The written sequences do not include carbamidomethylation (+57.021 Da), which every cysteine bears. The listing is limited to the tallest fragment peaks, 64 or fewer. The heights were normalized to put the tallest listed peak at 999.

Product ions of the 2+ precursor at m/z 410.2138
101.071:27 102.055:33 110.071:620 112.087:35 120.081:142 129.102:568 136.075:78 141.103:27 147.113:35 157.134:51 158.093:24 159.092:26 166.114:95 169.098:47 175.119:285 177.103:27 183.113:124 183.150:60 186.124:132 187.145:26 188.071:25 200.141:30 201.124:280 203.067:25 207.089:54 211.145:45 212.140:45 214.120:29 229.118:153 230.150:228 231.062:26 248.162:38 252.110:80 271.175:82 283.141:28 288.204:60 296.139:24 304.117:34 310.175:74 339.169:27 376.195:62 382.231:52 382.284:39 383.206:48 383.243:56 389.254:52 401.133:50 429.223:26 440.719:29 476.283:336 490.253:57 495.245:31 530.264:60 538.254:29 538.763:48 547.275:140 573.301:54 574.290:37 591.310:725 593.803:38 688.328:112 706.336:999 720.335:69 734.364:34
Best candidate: LDDSTLR (0.99)
Mods: none; Cleavages seen: 6 of 6; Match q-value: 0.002; Precursor neutral mass: 818.413 Da; Termini: one end was not made by the enzyme
Fragment matches:
ion	m/z
y1	175.119
y2	288.204
y3	389.254
y4	476.283
y5	591.310
y6	706.336
b2	229.118
y1-NH3	158.093
y2-NH3	271.175
y5-H2O	573.301
y6-H2O	688.328
a2	201.124
int DS	203.067
int DD	231.062
int DST	304.117
imm. R-NH3	112.087

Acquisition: The sample was taken from Homo sapiens. Conditions of this sample: strain: HEK293T; material: cells, anti-FLAG immunoprecipitate (DVL3 gel band); genotype: FLAG-DVL3 overexpression; treatment: control (empty vector pcDNA3); extract: unenriched digest. Digestion enzyme: trypsin. Spectra from LTQ Orbitrap Elite, fragmentation method HCD.